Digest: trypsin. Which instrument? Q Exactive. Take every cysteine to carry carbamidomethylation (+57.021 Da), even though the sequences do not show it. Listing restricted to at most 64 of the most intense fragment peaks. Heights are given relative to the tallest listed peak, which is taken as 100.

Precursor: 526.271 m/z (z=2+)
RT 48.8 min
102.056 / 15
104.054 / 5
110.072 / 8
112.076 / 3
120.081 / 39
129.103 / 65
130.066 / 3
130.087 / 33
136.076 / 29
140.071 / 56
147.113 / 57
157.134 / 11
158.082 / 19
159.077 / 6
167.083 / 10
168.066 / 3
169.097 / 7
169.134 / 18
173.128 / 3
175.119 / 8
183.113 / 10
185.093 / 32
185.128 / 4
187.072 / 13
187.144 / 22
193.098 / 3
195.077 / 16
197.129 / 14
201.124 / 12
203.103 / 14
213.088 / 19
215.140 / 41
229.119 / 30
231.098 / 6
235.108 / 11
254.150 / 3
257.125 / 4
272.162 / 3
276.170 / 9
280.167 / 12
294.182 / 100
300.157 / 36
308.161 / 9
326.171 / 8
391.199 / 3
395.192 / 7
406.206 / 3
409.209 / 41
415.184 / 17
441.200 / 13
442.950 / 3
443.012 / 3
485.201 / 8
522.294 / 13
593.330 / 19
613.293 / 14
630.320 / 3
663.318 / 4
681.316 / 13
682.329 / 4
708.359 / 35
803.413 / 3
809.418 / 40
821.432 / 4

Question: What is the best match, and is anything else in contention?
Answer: ETLDAIDFK
Est. probability: 99%

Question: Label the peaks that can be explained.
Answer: [(294.18, "y2"), (129.10, "y1-H2O"), (147.11, "y1"), (409.21, "y3"), (120.08, "imm. F"), (300.16, "internal-LDA"), (708.36, "y6"), (130.09, "y1-NH3"), (213.09, "b2-H2O"), (593.33, "y5"), (415.18, "internal-DAID"), (102.06, "a1"), (203.10, "a2"), (522.29, "y4"), (441.20, "b4-H2O"), (276.17, "y2-H2O"), (326.17, "b3-H2O"), (231.10, "b2"), (391.20, "y3-H2O")]

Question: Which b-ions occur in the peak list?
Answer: b2.

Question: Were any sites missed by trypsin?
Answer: None were missed.